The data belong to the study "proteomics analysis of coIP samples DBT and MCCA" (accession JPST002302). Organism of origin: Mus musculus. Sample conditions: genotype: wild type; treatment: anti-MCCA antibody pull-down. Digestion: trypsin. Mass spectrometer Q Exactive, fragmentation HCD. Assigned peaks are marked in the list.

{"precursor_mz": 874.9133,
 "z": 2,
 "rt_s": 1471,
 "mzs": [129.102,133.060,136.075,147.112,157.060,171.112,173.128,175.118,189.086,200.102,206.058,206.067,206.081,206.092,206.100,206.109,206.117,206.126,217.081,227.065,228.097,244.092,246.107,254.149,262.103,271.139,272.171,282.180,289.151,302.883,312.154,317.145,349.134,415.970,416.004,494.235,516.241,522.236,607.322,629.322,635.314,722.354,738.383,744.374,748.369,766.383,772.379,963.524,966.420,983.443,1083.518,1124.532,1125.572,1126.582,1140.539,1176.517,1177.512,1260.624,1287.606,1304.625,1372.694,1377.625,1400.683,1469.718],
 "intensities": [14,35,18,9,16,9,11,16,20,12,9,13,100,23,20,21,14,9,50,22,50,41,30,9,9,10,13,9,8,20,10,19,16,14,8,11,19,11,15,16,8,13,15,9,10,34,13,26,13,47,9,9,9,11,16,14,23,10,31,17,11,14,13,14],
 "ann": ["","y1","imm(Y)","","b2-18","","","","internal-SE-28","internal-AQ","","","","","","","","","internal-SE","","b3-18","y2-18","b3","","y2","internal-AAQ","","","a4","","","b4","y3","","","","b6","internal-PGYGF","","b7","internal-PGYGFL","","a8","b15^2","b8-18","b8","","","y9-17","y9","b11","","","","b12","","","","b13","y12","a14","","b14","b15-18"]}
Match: SSAAQAIHPGYGFLSEN - almost certain
PTMs: none; Theoretical neutral mass: 1747.8166 Da; Precursor error: -2.6 ppm; Share of listed intensity explained: 54%; Backbone bonds with an ion: 12 of 16; Organism: Mus musculus; Measured neutral mass: 1747.812 Da; Termini: one end was not made by the enzyme; Order not fixed by the main ion series: S1-A3, P9-Y11